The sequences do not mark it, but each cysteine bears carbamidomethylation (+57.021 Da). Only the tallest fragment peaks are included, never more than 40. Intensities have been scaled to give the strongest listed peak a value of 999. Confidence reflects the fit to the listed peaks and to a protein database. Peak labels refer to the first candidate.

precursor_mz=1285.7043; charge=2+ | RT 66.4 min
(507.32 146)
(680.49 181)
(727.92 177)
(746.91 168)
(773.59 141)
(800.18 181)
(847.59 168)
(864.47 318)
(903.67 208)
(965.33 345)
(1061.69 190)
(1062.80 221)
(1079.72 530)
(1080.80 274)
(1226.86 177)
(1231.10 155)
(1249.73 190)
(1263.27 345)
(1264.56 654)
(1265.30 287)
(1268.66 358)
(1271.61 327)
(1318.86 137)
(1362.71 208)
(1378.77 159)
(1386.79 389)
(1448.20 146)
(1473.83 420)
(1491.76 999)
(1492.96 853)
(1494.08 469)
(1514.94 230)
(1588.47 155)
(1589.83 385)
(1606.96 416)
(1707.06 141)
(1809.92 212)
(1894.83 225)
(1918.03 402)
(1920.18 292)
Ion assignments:
- y8, 864.47
- y9 +T, 965.33
- y13, 1362.71
- y14 +E, 1491.76
- y15 +D, 1606.96
- b10, 1079.72
- b13 +EVA, 1378.77
- b16 +QVT, 1707.06
- b10-H2O, 1061.69
- b10-NH3, 1062.80
- b10 M+1, 1080.80
Sequence: GRPIVLQSLDEVAQVTPTISFSGR
Certainty: fairly confident
Modifications: none | Mass error: +3.0 ppm | Share of listed intensity explained: 32% | Backbone bonds with an ion: 6 of 23 | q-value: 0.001 | Protein's organism: Trypanosoma brucei | Neutral mass: 2569.394 Da

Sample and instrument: Sample: Trypanosoma brucei brucei TREU927. Recorded for this sample: strain: TREU927; material: affinity-purified mitoribosomal small subunit assembly intermediate. Enzymatic digestion was performed using trypsin. The experiment used LTQ Orbitrap Elite as its mass spectrometer. The fragment scans are low resolution (about ±0.5 m/z).